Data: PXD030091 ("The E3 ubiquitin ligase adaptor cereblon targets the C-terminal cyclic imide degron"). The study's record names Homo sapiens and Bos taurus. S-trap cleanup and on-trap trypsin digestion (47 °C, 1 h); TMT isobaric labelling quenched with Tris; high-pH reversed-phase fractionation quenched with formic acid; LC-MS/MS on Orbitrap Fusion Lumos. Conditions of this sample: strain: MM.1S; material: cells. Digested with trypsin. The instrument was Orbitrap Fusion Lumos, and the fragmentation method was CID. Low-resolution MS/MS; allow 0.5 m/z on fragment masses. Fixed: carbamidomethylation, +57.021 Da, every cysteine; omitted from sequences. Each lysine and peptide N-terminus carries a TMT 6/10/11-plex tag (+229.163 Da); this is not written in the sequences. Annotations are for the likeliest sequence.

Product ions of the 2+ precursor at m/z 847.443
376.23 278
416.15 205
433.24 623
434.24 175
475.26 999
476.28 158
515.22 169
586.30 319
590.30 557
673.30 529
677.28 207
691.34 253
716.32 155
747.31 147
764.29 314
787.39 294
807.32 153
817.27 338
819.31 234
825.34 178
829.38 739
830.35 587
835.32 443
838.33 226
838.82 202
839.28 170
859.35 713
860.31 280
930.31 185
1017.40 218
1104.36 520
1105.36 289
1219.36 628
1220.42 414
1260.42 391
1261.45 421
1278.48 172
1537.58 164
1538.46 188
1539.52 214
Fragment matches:
y_1 376.23
y_2 475.26
y_3 590.30
y_6 859.35
y_7 930.31
y_8 1017.40
b_4 677.28
b_5 764.29
b_6 835.32
b_9 1104.36
b_5-17 747.31
b_6-18 817.27
a_6 807.32
b_10 or y_10 1219.36
precursor-18^2 838.33
y_2 13C 476.28
y_6 13C 860.31
b_9 13C 1105.36
Hits:
#1 MNTTSAPGDDVK | high
Mods: only the fixed ones; Molecular formula: C65[13C]8H122N16[15N]2O25S; Intensity explained: 49%; Bonds covered: 6 of 11; Neutral mass: 1692.871 Da; Residues whose order the peaks leave open: M1-T4, P7-D9